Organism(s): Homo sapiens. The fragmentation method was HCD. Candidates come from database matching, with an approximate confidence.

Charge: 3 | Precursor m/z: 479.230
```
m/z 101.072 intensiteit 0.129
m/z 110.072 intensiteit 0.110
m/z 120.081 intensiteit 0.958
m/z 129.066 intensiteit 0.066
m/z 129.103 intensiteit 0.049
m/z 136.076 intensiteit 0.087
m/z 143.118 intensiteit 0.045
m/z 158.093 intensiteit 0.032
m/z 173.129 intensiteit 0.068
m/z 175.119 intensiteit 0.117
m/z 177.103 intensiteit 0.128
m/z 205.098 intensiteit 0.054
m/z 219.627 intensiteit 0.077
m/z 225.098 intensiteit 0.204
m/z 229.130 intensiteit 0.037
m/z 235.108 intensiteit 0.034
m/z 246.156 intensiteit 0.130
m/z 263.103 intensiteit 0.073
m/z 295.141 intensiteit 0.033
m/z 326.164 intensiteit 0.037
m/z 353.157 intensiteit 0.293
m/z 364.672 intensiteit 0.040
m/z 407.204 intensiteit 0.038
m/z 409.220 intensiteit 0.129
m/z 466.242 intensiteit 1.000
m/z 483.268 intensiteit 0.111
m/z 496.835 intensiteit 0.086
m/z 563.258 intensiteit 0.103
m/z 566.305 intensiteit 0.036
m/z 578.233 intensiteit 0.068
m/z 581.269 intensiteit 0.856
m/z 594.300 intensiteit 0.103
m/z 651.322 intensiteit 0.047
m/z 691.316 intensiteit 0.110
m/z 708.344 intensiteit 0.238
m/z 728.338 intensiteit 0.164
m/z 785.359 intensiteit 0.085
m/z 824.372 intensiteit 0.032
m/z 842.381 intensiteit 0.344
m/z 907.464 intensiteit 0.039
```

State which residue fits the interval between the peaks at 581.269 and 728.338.
Observed 147.069, residue mass 147.068, matched to phenylalanine (F).

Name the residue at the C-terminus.
Arginine, symbol R.

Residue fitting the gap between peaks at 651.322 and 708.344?
The gap comes to 57.022. The residue that fits is glycine (G), residue mass 57.021.

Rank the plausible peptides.
SHQLQGGFDGYAR, 99%

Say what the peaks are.
y1 175.12, y2 246.16, y3 409.22, y5 581.27, y6 728.34, y6++ 364.67, y7 785.36, y8 842.38, b2 225.10, b3 353.16, b4 466.24, b5 594.30, b6 651.32, b6++ 326.16, b7 708.34, y1-NH3 158.09, y2-NH3 229.13, y5-H2O 563.26, y8-H2O 824.37, b7-NH3 691.32, a5 566.31, int. GF-CO 177.10, int. GF 205.10, int. YA 235.11, int. FD 263.10, imm. Q 101.07, imm. H 110.07, imm. F 120.08, imm. Y 136.08